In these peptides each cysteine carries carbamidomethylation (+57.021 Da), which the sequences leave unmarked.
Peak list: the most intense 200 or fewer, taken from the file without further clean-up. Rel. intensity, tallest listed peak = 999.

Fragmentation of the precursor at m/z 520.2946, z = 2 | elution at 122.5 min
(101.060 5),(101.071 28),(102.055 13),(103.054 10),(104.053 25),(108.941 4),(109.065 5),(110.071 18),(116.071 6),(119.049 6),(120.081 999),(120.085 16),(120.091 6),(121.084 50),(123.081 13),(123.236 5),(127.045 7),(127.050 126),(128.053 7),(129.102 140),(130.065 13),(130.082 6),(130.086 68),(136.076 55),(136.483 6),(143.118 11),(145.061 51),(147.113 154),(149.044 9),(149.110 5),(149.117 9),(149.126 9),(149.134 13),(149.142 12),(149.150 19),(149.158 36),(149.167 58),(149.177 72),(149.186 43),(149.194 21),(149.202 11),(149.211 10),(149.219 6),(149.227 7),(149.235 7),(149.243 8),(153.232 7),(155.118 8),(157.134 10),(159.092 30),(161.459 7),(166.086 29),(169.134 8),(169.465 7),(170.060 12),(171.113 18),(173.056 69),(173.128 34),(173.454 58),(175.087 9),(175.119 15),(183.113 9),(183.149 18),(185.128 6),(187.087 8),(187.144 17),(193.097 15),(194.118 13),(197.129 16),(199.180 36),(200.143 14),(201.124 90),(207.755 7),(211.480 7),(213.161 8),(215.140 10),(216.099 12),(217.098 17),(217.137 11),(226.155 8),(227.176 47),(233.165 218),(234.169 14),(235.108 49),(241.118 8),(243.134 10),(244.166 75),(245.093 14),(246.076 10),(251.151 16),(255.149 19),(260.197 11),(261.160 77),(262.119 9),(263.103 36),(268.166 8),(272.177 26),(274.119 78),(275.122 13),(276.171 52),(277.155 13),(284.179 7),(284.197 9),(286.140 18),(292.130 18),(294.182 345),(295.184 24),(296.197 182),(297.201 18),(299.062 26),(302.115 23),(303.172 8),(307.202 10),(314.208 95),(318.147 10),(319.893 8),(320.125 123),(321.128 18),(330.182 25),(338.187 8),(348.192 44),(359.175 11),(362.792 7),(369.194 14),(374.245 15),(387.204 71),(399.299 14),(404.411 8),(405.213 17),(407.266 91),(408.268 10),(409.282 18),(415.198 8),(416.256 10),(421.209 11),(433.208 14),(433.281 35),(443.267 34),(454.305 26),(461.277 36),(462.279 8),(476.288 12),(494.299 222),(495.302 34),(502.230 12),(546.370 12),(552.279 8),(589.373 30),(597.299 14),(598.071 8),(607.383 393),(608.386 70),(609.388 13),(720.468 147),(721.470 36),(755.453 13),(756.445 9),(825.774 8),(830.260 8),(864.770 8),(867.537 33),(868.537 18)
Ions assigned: 147.113 is y(1), 294.182 is y(2), 407.266 is y(3), 494.299 is y(4), 607.383 is y(5), 720.468 is y(6), 867.537 is y(7), 173.056 is b(2), 320.125 is b(3), 433.208 is b(4), 129.102 is y(1)-H2O, 130.086 is y(1)-NH3, 276.171 is y(2)-H2O, 277.155 is y(2)-NH3, 476.288 is y(4)-H2O, 589.373 is y(5)-H2O, 302.115 is b(3)-H2O, 415.198 is b(4)-H2O, 145.061 is a(2), 292.130 is a(3), 405.213 is a(4), 173.128 is internal LS-CO, 183.113 is internal LS-H2O, 199.180 is internal IL-CO, 201.124 is internal LS, 227.176 is internal IL, 233.165 is internal FI-CO, 235.108 is internal DF-CO, 261.160 is internal FI, 263.103 is internal DF, 296.197 is internal ILS-H2O, 314.208 is internal ILS, 330.182 is internal SLF-H2O, 348.192 is internal SLF, 374.245 is internal FIL, 461.277 is internal FILS, 120.081 is immonium F, 121.084 is immonium F isotope, 234.169 is internal FI-CO isotope, 295.184 is y(2) isotope, 297.201 is internal ILS-H2O isotope, 321.128 is b(3) isotope, 408.268 is y(3) isotope, 462.279 is internal FILS isotope, 495.302 is y(4) isotope, 608.386 is y(5) isotope, 609.388 is y(5) 2nd isotope, 721.470 is y(6) isotope, 868.537 is y(7) isotope
Sequence: GDFILSLFK (99%)
PTMs: none
Calculated monoisotopic mass: 1038.5750 Da
Error: -0.3 ppm
Share of listed intensity explained: 69%
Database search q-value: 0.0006
Source protein: Peptidyl-prolyl cis-trans isomerase (HMPREF0397_1674, D5REN9)
Peptide ends: one end was not made by the enzyme
Residues whose order the peaks leave open: G1-D2

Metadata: Biological source: Fusobacterium nucleatum subsp. nucleatum ATCC 23726. Sample details: strain: ATCC 23726; material: cells; genome: NZ_CP028109.1. The protease here was trypsin. Instrument = Orbitrap Fusion; fragmentation = HCD.